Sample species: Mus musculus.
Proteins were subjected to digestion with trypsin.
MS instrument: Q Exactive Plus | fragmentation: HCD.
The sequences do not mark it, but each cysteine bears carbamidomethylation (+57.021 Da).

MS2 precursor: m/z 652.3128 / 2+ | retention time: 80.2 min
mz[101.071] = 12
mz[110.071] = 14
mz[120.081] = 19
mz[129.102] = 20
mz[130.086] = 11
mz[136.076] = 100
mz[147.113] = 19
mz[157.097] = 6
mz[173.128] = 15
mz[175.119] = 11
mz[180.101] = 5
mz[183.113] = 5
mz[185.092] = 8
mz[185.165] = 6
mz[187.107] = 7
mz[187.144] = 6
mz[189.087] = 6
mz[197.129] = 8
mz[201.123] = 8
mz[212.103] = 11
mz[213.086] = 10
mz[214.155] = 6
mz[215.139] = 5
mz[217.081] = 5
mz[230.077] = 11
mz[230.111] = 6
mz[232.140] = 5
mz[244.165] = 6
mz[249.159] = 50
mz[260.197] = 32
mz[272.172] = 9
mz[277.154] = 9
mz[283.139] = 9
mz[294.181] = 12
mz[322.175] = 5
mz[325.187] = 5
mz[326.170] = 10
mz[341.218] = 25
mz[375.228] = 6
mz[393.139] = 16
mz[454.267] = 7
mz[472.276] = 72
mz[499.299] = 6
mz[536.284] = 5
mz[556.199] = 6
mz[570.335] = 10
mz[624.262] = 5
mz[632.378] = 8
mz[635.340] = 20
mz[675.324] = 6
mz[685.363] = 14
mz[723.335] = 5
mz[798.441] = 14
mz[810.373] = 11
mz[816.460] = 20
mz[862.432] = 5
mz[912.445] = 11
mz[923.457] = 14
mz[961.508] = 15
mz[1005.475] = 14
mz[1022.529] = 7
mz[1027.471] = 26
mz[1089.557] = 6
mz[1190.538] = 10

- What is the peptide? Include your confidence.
  #1 IYDNYYPDLK | secure

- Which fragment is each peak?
  136.08 [imm(Y)], 472.28 [y4], 249.16 [a2], 260.20 [y2], 1027.47 [y8], 635.34 [y5], 129.10 [y1-H2O], 147.11 [y1], 393.14 [int(YDN)], 912.45 [y7], 130.09 [y1-NH3], 230.08 [int(DN)], 326.17 [int(PDL)], 213.09 [int(PD)], 1190.54 [y9], 277.15 [b2], 185.09 [int(PD-CO)], 454.27 [y4-H2O], 375.23 [y3]

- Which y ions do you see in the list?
  y1, y2, y3, y4, y5, y7, y8 and y9.

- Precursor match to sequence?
  Theory gives m/z 652.3139; the error is then -1.7 ppm.

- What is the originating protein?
  Coxsackievirus and adenovirus receptor homolog (Cxadr, P97792), residues 79 to 88.

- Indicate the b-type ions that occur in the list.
  b2.